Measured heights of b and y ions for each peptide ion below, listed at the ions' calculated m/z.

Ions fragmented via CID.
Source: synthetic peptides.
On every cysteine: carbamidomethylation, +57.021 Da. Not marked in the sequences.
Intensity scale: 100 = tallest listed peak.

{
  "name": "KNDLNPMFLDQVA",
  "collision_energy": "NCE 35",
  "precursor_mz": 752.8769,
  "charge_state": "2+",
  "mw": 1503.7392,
  "peak_list": [[243.145, 1, "b(2)"], [317.182, 1, "y(3)"], [358.172, 1, "b(3)"], [407.200, 1, "b(7)^2+"], [432.209, 3, "y(4)"], [471.256, 6, "b(4)"], [480.734, 1, "b(8)^2+"], [537.276, 2, "b(9)^2+"], [545.293, 6, "y(5)"], [585.299, 27, "b(5)"], [594.790, 3, "b(10)^2+"], [658.819, 16, "b(11)^2+"], [682.352, 4, "b(6)"], [692.361, 8, "y(6)"], [708.353, 100, "b(12)^2+"], [813.392, 14, "b(7)"], [823.402, 1, "y(7)"], [920.455, 38, "y(8)"], [960.461, 19, "b(8)"], [1034.498, 6, "y(9)"], [1073.545, 15, "b(9)"], [1147.582, 1, "y(10)"], [1188.572, 5, "b(10)"], [1262.609, 1, "y(11)"], [1316.630, 6, "b(11)"], [1376.651, 1, "y(12)"]]
}

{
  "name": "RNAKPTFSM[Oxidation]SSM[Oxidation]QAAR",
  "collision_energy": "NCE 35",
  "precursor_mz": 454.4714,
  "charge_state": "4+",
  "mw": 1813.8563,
  "peak_list": [[136.079, 1, "b(2)^2+"], [157.433, 3, "b(4)^3+"], [159.100, 3, "y(3)^2+"], [175.119, 9, "y(1)"], [223.130, 6, "y(4)^2+"], [223.466, 6, "b(6)^3+"], [235.645, 2, "b(4)^2+"], [246.156, 38, "y(2)"], [271.151, 1, "b(2)"], [272.489, 2, "b(7)^3+"], [284.172, 3, "b(5)^2+"], [296.647, 45, "y(5)^2+"], [317.193, 52, "y(3)"], [334.696, 6, "b(6)^2+"], [340.163, 16, "y(6)^2+"], [342.188, 3, "b(3)"], [350.511, 12, "b(9)^3+"], [379.522, 18, "b(10)^3+"], [383.679, 8, "y(7)^2+"], [408.533, 40, "b(11)^3+"], [451.746, 1, "b(8)^2+"], [470.283, 6, "b(4)"], [500.231, 57, "b(13)^3+"], [500.713, 57, "y(9)^2+"], [525.263, 42, "b(9)^2+"], [547.589, 13, "b(15)^3+"], [553.592, 6, "y(15)^3+"], [567.336, 41, "b(5)"], [568.779, 73, "b(10)^2+"], [574.247, 5, "y(10)^2+"], [592.287, 100, "y(5)"], [612.296, 72, "b(11)^2+"], [624.771, 13, "y(11)^2+"], [668.384, 1, "b(6)"], [673.297, 3, "y(12)^2+"], [679.319, 3, "y(6)"], [685.813, 37, "b(12)^2+"], [737.345, 1, "y(13)^2+"], [749.842, 13, "b(13)^2+"], [766.351, 2, "y(7)"], [815.452, 1, "b(7)"], [820.880, 1, "b(15)^2+"], [829.885, 1, "y(15)^2+"], [902.484, 1, "b(8)"], [1147.487, 1, "y(10)"]]
}

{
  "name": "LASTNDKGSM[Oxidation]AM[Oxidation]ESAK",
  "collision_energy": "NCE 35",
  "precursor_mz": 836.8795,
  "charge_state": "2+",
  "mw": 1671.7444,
  "peak_list": [[272.160, 2, "b(3)"], [305.182, 14, "y(3)"], [434.225, 17, "y(4)"], [472.197, 1, "y(9)^2+"], [487.251, 3, "b(5)"], [581.260, 5, "y(5)"], [602.278, 43, "b(6)"], [652.297, 14, "y(6)"], [684.792, 6, "b(13)^2+"], [701.303, 29, "y(13)^2+"], [728.308, 12, "b(14)^2+"], [730.373, 35, "b(7)"], [744.819, 20, "y(14)^2+"], [787.394, 48, "b(8)"], [799.332, 11, "y(7)"], [874.427, 8, "b(9)"], [886.365, 14, "y(8)"], [943.386, 100, "y(9)"], [1021.462, 8, "b(10)"], [1071.481, 50, "y(10)"], [1092.499, 7, "b(11)"], [1186.508, 22, "y(11)"], [1239.534, 8, "b(12)"], [1300.551, 8, "y(12)"], [1368.577, 16, "b(13)"], [1488.630, 1, "y(14)"], [1526.646, 8, "b(15)"]]
}

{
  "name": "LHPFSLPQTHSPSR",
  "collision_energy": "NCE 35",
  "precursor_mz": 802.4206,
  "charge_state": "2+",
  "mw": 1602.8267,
  "peak_list": [[251.150, 5, "b(2)"], [262.151, 1, "y(2)"], [348.203, 1, "b(3)"], [359.204, 1, "y(3)"], [446.236, 2, "y(4)"], [455.230, 1, "y(8)^2+"], [495.271, 1, "b(4)"], [511.277, 1, "b(9)^2+"], [555.289, 2, "y(10)^2+"], [582.303, 1, "b(5)"], [583.295, 1, "y(5)"], [628.823, 1, "y(11)^2+"], [677.349, 100, "y(12)^2+"], [684.342, 1, "y(6)"], [695.388, 6, "b(6)"], [715.365, 1, "b(13)^2+"], [745.879, 3, "y(13)^2+"], [812.401, 1, "y(7)"], [909.454, 19, "y(8)"], [920.499, 1, "b(8)"], [1021.547, 1, "b(9)"], [1022.538, 3, "y(9)"], [1109.570, 4, "y(10)"], [1158.605, 1, "b(10)"], [1245.637, 1, "b(11)"], [1256.638, 2, "y(11)"], [1342.690, 1, "b(12)"], [1353.691, 25, "y(12)"], [1429.722, 1, "b(13)"]]
}

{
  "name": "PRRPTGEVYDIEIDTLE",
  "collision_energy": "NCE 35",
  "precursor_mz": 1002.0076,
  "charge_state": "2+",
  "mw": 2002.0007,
  "peak_list": [[362.192, 1, "y(3)"], [410.262, 3, "b(3)"], [447.251, 1, "b(8)^2+"], [477.219, 1, "y(4)"], [507.315, 1, "b(4)"], [528.783, 3, "b(9)^2+"], [586.296, 51, "b(10)^2+"], [590.303, 2, "y(5)"], [608.363, 1, "b(5)"], [642.838, 5, "b(11)^2+"], [665.384, 2, "b(6)"], [707.360, 24, "b(12)^2+"], [719.346, 1, "y(6)"], [763.902, 8, "b(13)^2+"], [794.427, 4, "b(7)"], [821.415, 100, "b(14)^2+"], [832.430, 6, "y(7)"], [871.939, 5, "b(15)^2+"], [875.431, 1, "y(15)^2+"], [893.495, 2, "b(8)"], [928.481, 20, "b(16)^2+"], [947.457, 2, "y(8)"], [953.481, 6, "y(16)^2+"], [1056.558, 3, "b(9)"], [1110.520, 1, "y(9)"], [1171.585, 29, "b(10)"], [1209.589, 1, "y(10)"], [1284.670, 2, "b(11)"], [1338.631, 1, "y(11)"], [1395.653, 1, "y(12)"], [1413.712, 1, "b(12)"], [1496.700, 1, "y(13)"], [1526.796, 1, "b(13)"], [1593.753, 1, "y(14)"], [1641.823, 1, "b(14)"], [1742.871, 1, "b(15)"], [1749.854, 2, "y(15)"], [1905.955, 1, "y(16)"]]
}

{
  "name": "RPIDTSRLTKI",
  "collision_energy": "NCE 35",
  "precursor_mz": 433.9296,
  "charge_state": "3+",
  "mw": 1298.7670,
  "peak_list": [[132.102, 5, "y(1)"], [181.126, 1, "y(3)^2+"], [184.126, 1, "b(3)^2+"], [241.640, 1, "b(4)^2+"], [254.161, 2, "b(2)"], [260.197, 3, "y(2)"], [292.164, 1, "b(5)^2+"], [315.719, 1, "y(5)^2+"], [335.680, 2, "b(6)^2+"], [359.235, 2, "y(6)^2+"], [361.245, 1, "y(3)"], [367.245, 3, "b(3)"], [409.758, 57, "y(7)^2+"], [413.730, 8, "b(7)^2+"], [467.272, 1, "y(8)^2+"], [470.272, 3, "b(8)^2+"], [474.329, 1, "y(4)"], [482.272, 54, "b(4)"], [520.796, 20, "b(9)^2+"], [523.814, 1, "y(9)^2+"], [572.340, 7, "y(10)^2+"], [583.320, 1, "b(5)"], [584.844, 100, "b(10)^2+"], [630.430, 1, "y(5)"], [670.352, 1, "b(6)"], [717.462, 1, "y(6)"], [818.509, 1, "y(7)"], [826.453, 1, "b(7)"], [933.536, 1, "y(8)"], [1040.585, 1, "b(9)"], [1046.620, 1, "y(9)"], [1143.673, 1, "y(10)"]]
}